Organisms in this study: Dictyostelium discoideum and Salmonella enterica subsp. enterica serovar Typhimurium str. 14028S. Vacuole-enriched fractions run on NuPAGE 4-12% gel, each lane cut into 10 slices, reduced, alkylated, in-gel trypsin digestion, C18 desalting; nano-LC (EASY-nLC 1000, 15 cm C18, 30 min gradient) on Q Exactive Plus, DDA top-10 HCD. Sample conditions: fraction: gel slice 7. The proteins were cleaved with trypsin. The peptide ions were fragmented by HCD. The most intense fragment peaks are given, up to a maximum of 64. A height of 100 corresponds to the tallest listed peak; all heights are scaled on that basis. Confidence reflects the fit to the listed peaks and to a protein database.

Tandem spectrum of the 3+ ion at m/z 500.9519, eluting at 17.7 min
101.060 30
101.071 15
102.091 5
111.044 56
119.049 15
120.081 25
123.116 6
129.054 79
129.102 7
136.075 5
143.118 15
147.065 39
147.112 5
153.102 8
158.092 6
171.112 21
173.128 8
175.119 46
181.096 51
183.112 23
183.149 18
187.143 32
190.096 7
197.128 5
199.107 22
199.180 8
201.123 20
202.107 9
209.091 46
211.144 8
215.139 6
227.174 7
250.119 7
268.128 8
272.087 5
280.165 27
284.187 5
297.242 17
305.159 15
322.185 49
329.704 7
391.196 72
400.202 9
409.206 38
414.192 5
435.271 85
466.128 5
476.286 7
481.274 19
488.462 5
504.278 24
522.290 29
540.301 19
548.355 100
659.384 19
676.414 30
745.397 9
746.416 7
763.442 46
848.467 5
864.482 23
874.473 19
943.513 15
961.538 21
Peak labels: y4 (548.355) | y3 (435.271) | y2 (322.185) | b2-H2O (209.091) | y6 (763.442) | y1 (175.119) | b4-H2O (409.206) | int(TI-CO) (187.143) | y5 (676.414) | b5-H2O (522.290) | imm(F) (120.081) | y7 (864.482) | int(VT-H2O) (183.112) | a2 (199.107) | y8 (961.538) | int(VT) (201.123) | b5 (540.301) | y5-NH3 (659.384) | y8 2+ (481.274) | int(IP-CO) (183.149) | y2-NH3 (305.159) | imm(Q) (101.071) | int(VT-CO) (173.128) | int(LI-CO) (199.180) | int(IP) (211.144) | y6-NH3 (746.416) | int(LI) (227.174) | y1-NH3 (158.092) | int(TI) (215.139) | int(PV) (197.128)
Best match: EPVTIPTSQLIFR (confidence 0.99)
Modifications: none; Formula: C69H113N17O20; Theoretical neutral mass: 1499.8348 Da; Mass error: -0.6 ppm; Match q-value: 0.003; Order not shown by the fragments: E1-I5